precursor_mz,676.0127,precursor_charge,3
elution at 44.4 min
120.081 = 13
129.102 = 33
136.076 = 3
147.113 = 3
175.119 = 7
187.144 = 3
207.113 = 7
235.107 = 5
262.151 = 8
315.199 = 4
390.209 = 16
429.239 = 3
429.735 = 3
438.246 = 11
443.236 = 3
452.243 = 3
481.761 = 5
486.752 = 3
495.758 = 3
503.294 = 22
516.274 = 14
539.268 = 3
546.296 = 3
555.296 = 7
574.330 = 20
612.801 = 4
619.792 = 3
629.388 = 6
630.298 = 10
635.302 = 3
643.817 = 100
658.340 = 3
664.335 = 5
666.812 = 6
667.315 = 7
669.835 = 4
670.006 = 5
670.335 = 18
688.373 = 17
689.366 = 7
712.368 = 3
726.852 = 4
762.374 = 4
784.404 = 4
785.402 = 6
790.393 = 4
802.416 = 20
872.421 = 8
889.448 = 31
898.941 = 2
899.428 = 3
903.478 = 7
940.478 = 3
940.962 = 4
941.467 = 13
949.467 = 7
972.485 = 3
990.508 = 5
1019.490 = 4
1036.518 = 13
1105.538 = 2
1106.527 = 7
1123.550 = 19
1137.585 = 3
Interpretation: KTESKDTISFSNNAIQSR 99%
Theoretical neutral mass: 2025.0127 Da
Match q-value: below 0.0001
Source protein: XRE family transcriptional regulator (DWX27_16470, A0A3E4L2K6)
Location: 79-96
Taxon: Bacteroides intestinalis
Order not fixed by the main ion series: E3-T7
Fragment matches:
120.081 = 13 <F immonium>
129.102 = 33 <unknown>
136.076 = 3 <unknown>
147.113 = 3 <unknown>
175.119 = 7 <y1+>
187.144 = 3 <unknown>
207.113 = 7 <int(SF-CO)>
235.107 = 5 <int(SF)>
262.151 = 8 <y2+>
315.199 = 4 <unknown>
390.209 = 16 <y3+>
429.239 = 3 <unknown>
429.735 = 3 <unknown>
438.246 = 11 <unknown>
443.236 = 3 <b8-H2O++>
452.243 = 3 <b8++>
481.761 = 5 <unknown>
486.752 = 3 <b9-H2O++>
495.758 = 3 <b9++>
503.294 = 22 <y4+>
516.274 = 14 <unknown>
539.268 = 3 <unknown>
546.296 = 3 <unknown>
555.296 = 7 <unknown>
574.330 = 20 <unknown>
612.801 = 4 <unknown>
619.792 = 3 <unknown>
629.388 = 6 <unknown>
630.298 = 10 <unknown>
635.302 = 3 <unknown>
643.817 = 100 <unknown>
658.340 = 3 <unknown>
664.335 = 5 <unknown>
666.812 = 6 <unknown>
667.315 = 7 <unknown>
669.835 = 4 <b12++>
670.006 = 5 <p-H2O+++>
670.335 = 18 <p-NH3+++>
688.373 = 17 <y6+>
689.366 = 7 <unknown>
712.368 = 3 <unknown>
726.852 = 4 <b13++>
762.374 = 4 <b14++>
784.404 = 4 <y7-H2O+>
785.402 = 6 <unknown>
790.393 = 4 <b7+>
802.416 = 20 <y7+>
872.421 = 8 <y8-NH3+>
889.448 = 31 <y8+>
898.941 = 2 <y16++>
899.428 = 3 <unknown>
903.478 = 7 <b8+>
940.478 = 3 <unknown>
940.962 = 4 <unknown>
941.467 = 13 <unknown>
949.467 = 7 <y17++>
972.485 = 3 <unknown>
990.508 = 5 <b9+>
1019.490 = 4 <y9-NH3+>
1036.518 = 13 <y9+>
1105.538 = 2 <y10-H2O+>
1106.527 = 7 <y10-NH3+>
1123.550 = 19 <y10+>
1137.585 = 3 <b10+>

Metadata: The enzyme used for digestion was trypsin. Measured on Orbitrap Exploris 480 (HCD).